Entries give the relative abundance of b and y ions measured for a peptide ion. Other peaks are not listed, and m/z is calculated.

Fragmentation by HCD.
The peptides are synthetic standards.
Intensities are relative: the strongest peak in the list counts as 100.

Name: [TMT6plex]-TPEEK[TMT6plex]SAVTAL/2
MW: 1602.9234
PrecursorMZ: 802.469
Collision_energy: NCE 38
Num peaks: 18
132.102 2 y1
203.139 5 y2
304.187 3 y3
331.218 100 b1
522.310 11 b5(2+)
557.313 12 b3
565.827 25 b6(2+)
601.345 80 b7(2+)
650.879 69 b8(2+)
686.356 10 b4
701.403 52 b9(2+)
736.922 28 b10(2+)
918.582 7 y7
1047.625 7 y8
1130.646 2 b6
1201.683 4 b7
1273.720 31 y10
1300.751 2 b8

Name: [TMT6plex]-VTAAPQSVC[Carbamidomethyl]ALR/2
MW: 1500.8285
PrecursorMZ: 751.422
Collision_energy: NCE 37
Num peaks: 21
175.119 49 y1
288.203 5 y2
329.239 58 b1
359.240 7 y3
430.286 41 b2
465.745 2 y8(2+)
501.323 57 b3
519.271 6 y4
572.361 100 b4
618.339 5 y5
705.371 9 y6
797.472 12 b6
833.430 4 y7
884.504 17 b7
930.483 60 y8
983.572 8 b8
1001.520 26 y9
1072.557 27 y10
1143.603 6 b9
1173.604 68 y11
1214.640 3 b10

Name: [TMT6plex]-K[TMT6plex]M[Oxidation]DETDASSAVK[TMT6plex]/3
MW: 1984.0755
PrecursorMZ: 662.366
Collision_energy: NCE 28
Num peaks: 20
294.218 1 b1(2+)
367.735 3 b2(2+)
376.276 25 y1
425.249 61 b3(2+)
475.344 24 y2
489.770 16 b4(2+)
540.294 9 b5(2+)
546.381 17 y3
597.807 100 b6(2+)
633.326 36 b7(2+)
633.413 17 y4
676.842 31 b8(2+)
720.358 11 b9(2+)
720.445 12 y5
755.877 20 b10(2+)
791.482 37 y6
805.411 13 b11(2+)
906.509 7 y7
1007.557 5 y8
1136.600 12 y9

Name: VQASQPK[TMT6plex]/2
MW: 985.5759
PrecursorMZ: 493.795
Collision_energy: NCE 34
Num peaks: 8
228.134 46 b2
299.171 15 b3
376.276 13 y1
386.203 5 b4
473.328 100 y2
601.387 5 y3
688.419 22 y4
759.456 49 y5

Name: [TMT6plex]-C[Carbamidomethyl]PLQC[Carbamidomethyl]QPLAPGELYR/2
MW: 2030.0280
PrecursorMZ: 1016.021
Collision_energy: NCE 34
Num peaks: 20
175.119 12 y1
338.182 2 y2
390.201 52 b1
451.266 8 y3
487.254 2 b2
600.338 10 b3
637.330 2 y5
728.396 12 b4
734.383 28 y6
805.420 8 y7
821.424 2 y14(2+)
888.427 6 b5
918.504 2 y8
1015.557 100 y9
1143.616 6 y10
1226.622 6 b8
1297.659 8 b9
1303.646 6 y11
1431.705 4 y12
1641.842 12 y14

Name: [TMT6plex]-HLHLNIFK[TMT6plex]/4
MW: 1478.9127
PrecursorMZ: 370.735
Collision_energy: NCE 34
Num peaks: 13
262.176 1 y2(2+)
282.171 2 b5(3+)
309.190 61 b3(2+)
365.732 24 b4(2+)
367.229 12 b1
376.276 100 y1
422.753 89 b5(2+)
479.295 7 b6(2+)
480.313 21 b2
523.344 23 y2
617.372 13 b3
730.456 1 b4
844.499 1 b5

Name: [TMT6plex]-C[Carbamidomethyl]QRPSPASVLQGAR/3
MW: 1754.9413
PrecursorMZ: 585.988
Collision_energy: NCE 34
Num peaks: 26
175.119 86 y1
303.178 15 y3
337.684 100 b3(2+)
390.201 26 b1
429.726 29 b5(2+)
431.236 20 y4
449.759 25 y9(2+)
478.253 2 b6(2+)
513.771 13 b7(2+)
518.259 18 b2
541.801 6 y11(2+)
544.320 40 y5
557.287 36 b8(2+)
606.821 85 b9(2+)
619.852 6 y12(2+)
643.389 14 y6
663.364 69 b10(2+)
674.361 6 b3
683.881 12 y13(2+)
727.393 39 b11(2+)
730.421 39 y7
755.904 44 b12(2+)
791.422 39 b13(2+)
898.510 44 y9
985.543 6 y10
1082.595 38 y11

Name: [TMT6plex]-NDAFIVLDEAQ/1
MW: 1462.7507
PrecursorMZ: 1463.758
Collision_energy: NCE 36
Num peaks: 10
147.076 1 y1
344.213 11 b1
459.240 62 b2
530.277 53 b3
677.346 100 b4
790.430 55 b5
889.498 23 b6
1002.582 5 b7
1117.609 11 b8
1246.652 2 b9

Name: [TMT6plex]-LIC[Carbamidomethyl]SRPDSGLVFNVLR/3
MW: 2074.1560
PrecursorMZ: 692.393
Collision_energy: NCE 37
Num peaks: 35
175.119 69 y1
288.203 5 y2
343.254 25 b1
387.271 4 y3
430.255 33 b5(2+)
456.338 23 b2
478.781 1 b6(2+)
501.314 8 y4
536.295 100 b7(2+)
579.811 4 b8(2+)
608.321 8 b9(2+)
608.838 9 y11(2+)
616.369 16 b3
648.383 22 y5
664.863 38 b10(2+)
686.888 2 y12(2+)
703.401 10 b4
714.398 54 b11(2+)
730.404 6 y13(2+)
747.451 18 y6
787.932 29 b12(2+)
810.420 10 y14(2+)
844.953 85 b13(2+)
859.502 2 b5
860.535 8 y7
866.962 21 y15(2+)
894.487 19 b14(2+)
917.557 15 y8
951.029 13 b15(2+)
1004.589 68 y9
1071.582 1 b7
1119.616 7 y10
1216.668 36 y11
1328.719 1 b10
1427.788 1 b11

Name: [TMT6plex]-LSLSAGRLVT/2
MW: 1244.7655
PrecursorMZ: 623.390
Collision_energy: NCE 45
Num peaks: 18
120.066 11 y1
219.134 14 y2
343.254 100 b1
430.286 78 b2
457.785 96 b7(2+)
488.319 5 y4
514.327 10 b8(2+)
543.370 49 b3
545.341 7 y5
563.861 4 b9(2+)
616.378 7 y6
630.402 64 b4
701.440 29 b5
703.410 12 y7
758.461 30 b6
816.494 7 y8
903.526 22 y9
1027.646 10 b8

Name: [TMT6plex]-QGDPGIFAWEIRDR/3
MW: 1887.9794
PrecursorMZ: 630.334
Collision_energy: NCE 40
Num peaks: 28
120.081 42 imm. F
175.119 44 y1
280.169 14 y4(2+)
290.146 7 y2
344.690 1 y5(2+)
358.229 11 b1
415.250 9 b2
437.730 5 y6(2+)
446.247 1 y3
473.249 5 y7(2+)
530.277 100 b3
546.783 6 y8(2+)
559.331 3 y4
603.325 3 y9(2+)
627.330 4 b4
631.836 3 y10(2+)
680.362 62 y11(2+)
684.351 71 b5
688.374 3 y5
797.435 28 b6
857.941 3 b13(2+)
874.453 4 y6
944.504 6 b7
945.490 7 y7
1015.541 7 b8
1092.558 4 y8
1205.643 1 y9
1359.717 1 y11

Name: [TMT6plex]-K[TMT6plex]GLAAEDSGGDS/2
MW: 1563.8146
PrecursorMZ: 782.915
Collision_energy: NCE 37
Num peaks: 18
106.050 3 y1
221.077 7 y2
335.120 2 y4
422.152 2 y5
514.829 26 b6(2+)
572.342 100 b7(2+)
587.428 8 b1
615.858 18 b8(2+)
644.369 13 b9(2+)
644.450 2 b2
672.880 10 b10(2+)
730.393 30 b11(2+)
757.534 7 b3
828.571 7 b4
899.608 5 b5
1028.651 4 b6
1143.677 6 b7
1230.709 1 b8

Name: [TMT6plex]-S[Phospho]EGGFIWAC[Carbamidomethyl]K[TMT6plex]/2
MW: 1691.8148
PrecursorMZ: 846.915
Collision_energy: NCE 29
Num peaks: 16
376.276 66 y1
397.169 37 b1
526.211 22 b2
536.306 54 y2
583.233 11 b3
607.344 74 y3
640.254 15 b4
787.323 26 b5
793.423 100 y4
900.407 38 b6
906.507 35 y5
1053.575 10 y6
1086.486 14 b7
1110.597 14 y7
1157.523 9 b8
1167.618 30 y8

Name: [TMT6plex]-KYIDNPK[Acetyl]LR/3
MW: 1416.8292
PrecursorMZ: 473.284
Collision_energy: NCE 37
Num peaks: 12
175.119 19 y1
278.184 29 y4(2+)
288.203 20 y2
458.309 17 y3
521.328 100 b2
555.361 76 y4
634.413 8 b3
669.404 26 y5
749.440 18 b4
784.431 31 y6
863.482 4 b5
897.515 2 y7